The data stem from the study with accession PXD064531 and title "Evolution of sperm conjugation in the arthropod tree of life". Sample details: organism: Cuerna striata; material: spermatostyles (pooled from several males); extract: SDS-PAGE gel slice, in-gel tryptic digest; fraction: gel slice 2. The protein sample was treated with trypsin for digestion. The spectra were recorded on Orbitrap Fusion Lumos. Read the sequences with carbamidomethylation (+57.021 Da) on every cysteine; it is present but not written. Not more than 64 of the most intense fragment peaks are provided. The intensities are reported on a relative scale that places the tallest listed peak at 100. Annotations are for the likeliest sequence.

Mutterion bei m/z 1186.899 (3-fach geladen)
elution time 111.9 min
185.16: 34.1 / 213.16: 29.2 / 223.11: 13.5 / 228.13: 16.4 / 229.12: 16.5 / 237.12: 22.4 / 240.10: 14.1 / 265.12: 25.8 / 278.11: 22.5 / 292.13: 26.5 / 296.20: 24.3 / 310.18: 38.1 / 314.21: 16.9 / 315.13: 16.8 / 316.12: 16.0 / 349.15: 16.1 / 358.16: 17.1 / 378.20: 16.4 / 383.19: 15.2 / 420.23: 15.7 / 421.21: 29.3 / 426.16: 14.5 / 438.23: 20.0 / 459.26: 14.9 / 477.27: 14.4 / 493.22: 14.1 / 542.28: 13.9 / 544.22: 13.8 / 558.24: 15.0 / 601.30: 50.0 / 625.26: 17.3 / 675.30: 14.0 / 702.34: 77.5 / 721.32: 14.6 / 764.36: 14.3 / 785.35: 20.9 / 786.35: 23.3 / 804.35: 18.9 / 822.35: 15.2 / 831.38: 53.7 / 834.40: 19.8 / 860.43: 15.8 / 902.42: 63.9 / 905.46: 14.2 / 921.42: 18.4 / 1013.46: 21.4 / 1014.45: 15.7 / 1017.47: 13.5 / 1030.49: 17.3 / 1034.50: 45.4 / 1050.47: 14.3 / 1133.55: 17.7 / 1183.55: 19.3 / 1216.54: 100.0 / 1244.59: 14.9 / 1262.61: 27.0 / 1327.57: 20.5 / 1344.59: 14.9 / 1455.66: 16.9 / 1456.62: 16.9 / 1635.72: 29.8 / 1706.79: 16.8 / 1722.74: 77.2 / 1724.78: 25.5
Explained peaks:
310.18  y2
438.23  y3
601.30  y4
702.34  y5
831.38  y6
902.42  y7
1030.49  y8
1216.54  y10
1344.59  y11
1635.72  y13
1722.74  y14
213.16  b2
314.21  b3
477.27  b4
905.46  b8
1034.50  b9
1262.61  b11
420.23  y3-H2O
421.21  y3-NH3
1013.46  y8-NH3
1327.57  y11-NH3
296.20  b3-H2O
459.26  b4-H2O
1244.59  b11-H2O
185.16  a2
229.12  int. LD
237.12  int. TY-CO
265.12  int. TY
278.11  int. YN
292.13  int. YQ
315.13  int. QGE
349.15  int. YNA
358.16  int. LDE
378.20  int. TYL
493.22  int. TYLD
Ranking:
1. LVTYLDEAEVELYNAISYQQGEQAETYQYK (99%)
Mods: none | Molecular formula: C160H236N36O56 | Calculated mass: 3557.6726 Da | Bond coverage: 17 of 29 | Source protein: Hemocyanin C-terminal domain-containing protein (g.40490, A0A1B6F4M6) | Observed mass: 3557.675 Da | Stretches of unproven order: L1-V2, L5-A8, V10-E11, L12-I16, Y18-Q19, G21-E22, Y29-K30